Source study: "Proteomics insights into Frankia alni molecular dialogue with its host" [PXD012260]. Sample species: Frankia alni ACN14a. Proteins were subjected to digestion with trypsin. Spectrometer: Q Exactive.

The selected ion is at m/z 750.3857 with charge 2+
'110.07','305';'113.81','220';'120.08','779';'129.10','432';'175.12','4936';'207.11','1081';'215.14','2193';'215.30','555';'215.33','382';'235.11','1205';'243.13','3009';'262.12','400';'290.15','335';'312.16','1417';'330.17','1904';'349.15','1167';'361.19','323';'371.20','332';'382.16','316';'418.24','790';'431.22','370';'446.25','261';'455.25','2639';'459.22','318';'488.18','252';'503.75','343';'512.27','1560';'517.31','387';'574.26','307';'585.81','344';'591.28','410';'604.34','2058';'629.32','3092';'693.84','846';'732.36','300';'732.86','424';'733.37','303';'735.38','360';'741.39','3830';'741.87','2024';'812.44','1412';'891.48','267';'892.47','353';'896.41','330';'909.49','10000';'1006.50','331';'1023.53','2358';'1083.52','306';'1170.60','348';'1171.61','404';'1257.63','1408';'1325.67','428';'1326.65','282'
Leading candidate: LESFNPAHSVKDR, probability 0.99
PTMs: none; Elemental formula: C65H102N20O21; Calculated monoisotopic mass: 1498.7528 Da; Explained intensity: 92%; Bond coverage: 12 of 12; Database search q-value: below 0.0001; Protein's organism: Frankia alni; Measured neutral mass: 1498.757 Da; Residues the ladder does not order: none
Peaks accounted for: {"909.49": "y8", "175.12": "y1", "741.39": "y6", "629.32": "y11++", "243.13": "b2", "455.25": "y8++", "1023.53": "y9", "215.14": "a2", "604.34": "y5", "741.87": "precursor-NH3++", "330.17": "b3", "512.27": "y9++", "312.16": "b3-H2O", "812.44": "y7", "1257.63": "y11", "235.11": "internal-SF", "349.15": "internal-SFN", "207.11": "internal-SF-CO", "693.84": "y12++", "418.24": "y3", "120.08": "imm F", "1325.67": "b12", "591.28": "b5", "1171.61": "y10 isotope", "262.12": "internal-FN", "517.31": "y4", "892.47": "y8-NH3", "1170.60": "y10", "585.81": "y10++", "503.75": "y9-NH3++", "290.15": "y2", "371.20": "y6++", "1006.50": "y9-NH3", "896.41": "b8", "459.22": "b4-H2O", "574.26": "b5-NH3", "110.07": "imm H", "891.48": "y8-H2O", "446.25": "y8-H2O++"}